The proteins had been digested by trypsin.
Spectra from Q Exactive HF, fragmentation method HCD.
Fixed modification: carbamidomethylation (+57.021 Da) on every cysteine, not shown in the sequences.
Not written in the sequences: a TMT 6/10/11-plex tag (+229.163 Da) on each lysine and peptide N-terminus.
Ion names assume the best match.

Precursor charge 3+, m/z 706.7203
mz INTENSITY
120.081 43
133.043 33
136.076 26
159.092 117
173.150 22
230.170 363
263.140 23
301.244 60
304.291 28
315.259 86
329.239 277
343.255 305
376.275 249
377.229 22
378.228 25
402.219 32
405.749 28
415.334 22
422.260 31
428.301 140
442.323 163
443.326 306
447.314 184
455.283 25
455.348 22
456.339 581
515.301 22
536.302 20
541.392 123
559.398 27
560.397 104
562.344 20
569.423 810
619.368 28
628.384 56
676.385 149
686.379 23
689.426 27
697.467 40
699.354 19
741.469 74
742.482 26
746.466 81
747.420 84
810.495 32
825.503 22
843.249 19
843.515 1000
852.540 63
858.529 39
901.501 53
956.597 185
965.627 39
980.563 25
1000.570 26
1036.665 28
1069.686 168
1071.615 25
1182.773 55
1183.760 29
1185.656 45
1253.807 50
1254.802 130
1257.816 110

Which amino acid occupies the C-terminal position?
Lysine (K)

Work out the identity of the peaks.
ion	m/z
C(cam) immonium	133.043
W immonium	159.092
intact tag	230.170
a1	301.244
b1	329.239
y1	376.275
y2	447.314
b3	515.301
y3	562.344
y4	619.368
b4	628.384
y5	676.385
b5	741.469
y6	747.420
b6	901.501
b7	1000.570
b8	1071.615
b10	1185.656

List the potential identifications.
VDAILCVAGGWAGGN(+0.98)AK
ID confidence: very high

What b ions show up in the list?
b1, b3, b4, b5, b6, b7, b8 and b10.

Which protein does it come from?
Dihydropteridine reductase (Qdpr, P11348), residues 77 to 93.

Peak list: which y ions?
y1, y2, y3, y4, y5 and y6.

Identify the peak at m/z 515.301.
You are looking at b3 at m/z 515.301, which corresponds to the first 3 residues (VDA), charge 1+.